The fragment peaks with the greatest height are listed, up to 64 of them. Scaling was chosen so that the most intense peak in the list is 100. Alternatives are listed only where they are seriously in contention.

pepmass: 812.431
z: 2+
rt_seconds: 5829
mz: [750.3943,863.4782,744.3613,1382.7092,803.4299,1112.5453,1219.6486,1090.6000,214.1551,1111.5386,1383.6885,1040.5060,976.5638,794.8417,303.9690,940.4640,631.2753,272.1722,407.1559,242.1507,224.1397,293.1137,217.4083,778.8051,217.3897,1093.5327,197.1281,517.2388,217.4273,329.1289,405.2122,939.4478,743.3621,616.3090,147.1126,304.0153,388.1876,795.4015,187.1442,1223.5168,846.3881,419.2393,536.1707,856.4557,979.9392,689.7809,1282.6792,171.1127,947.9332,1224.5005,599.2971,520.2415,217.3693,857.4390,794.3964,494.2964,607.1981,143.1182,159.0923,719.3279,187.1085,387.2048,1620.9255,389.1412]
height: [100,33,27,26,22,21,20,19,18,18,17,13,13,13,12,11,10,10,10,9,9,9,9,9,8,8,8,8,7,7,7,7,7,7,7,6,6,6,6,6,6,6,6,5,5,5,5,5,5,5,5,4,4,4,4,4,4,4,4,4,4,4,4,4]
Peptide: QLYENLLPAYFPR
Estimated probability: 0.99
Elemental formula: C78H114N18O20 | Cleavages seen: 8 of 12 | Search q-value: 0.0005 | From protein: ADP-ribose glycohydrolase MACROD1 (macrod1, F6PBM1) | Location: 307-319 | Observed mass: 1622.847 Da | Residues whose order the peaks leave open: Q1-L2, P8-Y10, P12-R13
Assigned peaks: 272.17 y2+, 419.24 y3+, 750.39 y6+, 863.48 y7+, 976.56 y8+, 1090.60 y9+, 1219.65 y10+, 1382.71 y11+, 242.15 b2+, 405.21 b3+, 224.14 b2-H2O+, 387.20 b3-H2O+, 388.19 b3-NH3+, 631.28 b5-NH3+, 744.36 b6-NH3+, 856.46 b7-H2O+, 857.44 b7-NH3+, 214.16 a2+, 803.43 parent-H2O++, 293.11 internal YE, 407.16 internal YEN, 520.24 internal LYEN
Looks chimeric with: VSC(+57.02)LGVTDDGM(+15.99)AVATGSWDSFLK (3+), giving 147.11 y1+, 187.11 b2+, 494.30 y4+, 616.31 b6+, 795.40 y6+, 1040.51 y9+, 1111.54 y10+

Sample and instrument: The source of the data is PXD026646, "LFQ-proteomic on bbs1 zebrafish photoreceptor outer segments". Taxonomy: Danio rerio. Proteolytic enzyme: trypsin. Recorded with HCD fragmentation (instrument: Q Exactive HF).